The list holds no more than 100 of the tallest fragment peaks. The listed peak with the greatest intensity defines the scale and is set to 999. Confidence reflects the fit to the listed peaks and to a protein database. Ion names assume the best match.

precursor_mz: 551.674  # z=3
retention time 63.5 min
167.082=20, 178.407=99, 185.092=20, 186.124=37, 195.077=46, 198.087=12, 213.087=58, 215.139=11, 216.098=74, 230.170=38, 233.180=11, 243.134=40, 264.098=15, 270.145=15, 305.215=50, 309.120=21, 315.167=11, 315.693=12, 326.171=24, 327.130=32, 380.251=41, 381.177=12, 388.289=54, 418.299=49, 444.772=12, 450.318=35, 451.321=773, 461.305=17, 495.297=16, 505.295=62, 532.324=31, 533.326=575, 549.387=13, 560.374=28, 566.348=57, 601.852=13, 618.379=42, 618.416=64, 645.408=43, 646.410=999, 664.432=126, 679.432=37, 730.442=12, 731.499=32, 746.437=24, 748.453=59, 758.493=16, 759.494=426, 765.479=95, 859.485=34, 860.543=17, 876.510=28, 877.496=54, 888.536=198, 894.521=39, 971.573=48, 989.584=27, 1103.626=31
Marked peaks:
451.321  y1
664.432  y3
765.479  y4
894.521  y5
418.299  b1
533.326  b2
646.410  b3
759.494  b4
888.536  b5
989.584  b6
1103.626  b7
748.453  y4-NH3
876.510  y5-H2O
877.496  y5-NH3
495.297  y6-H2O++
971.573  b6-H2O
618.416  a3
731.499  a4
860.543  a5
198.087  internal TN-H2O
215.139  internal IE-CO
216.098  internal TN
243.134  internal IE
315.167  internal TNV
305.215  tag ion
Match: (tmtpro)-LDIIETNVK(tmtpro) (confident)
Chemical formula: C62[13C]14H131N13[15N]4O22 | Cleavages seen: 8 of 8 | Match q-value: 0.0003 | Protein: Elongator complex protein 1 (ELP1, O95163) | Location: 1102-1110 | Taxon: Homo sapiens | Neutral mass: 1652.000 Da | Stretches of unproven order: none

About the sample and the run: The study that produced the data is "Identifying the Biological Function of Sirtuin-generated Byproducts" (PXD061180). Sample from Homo sapiens. Digest: trypsin. Spectra were recorded on Orbitrap Fusion Lumos using HCD fragmentation.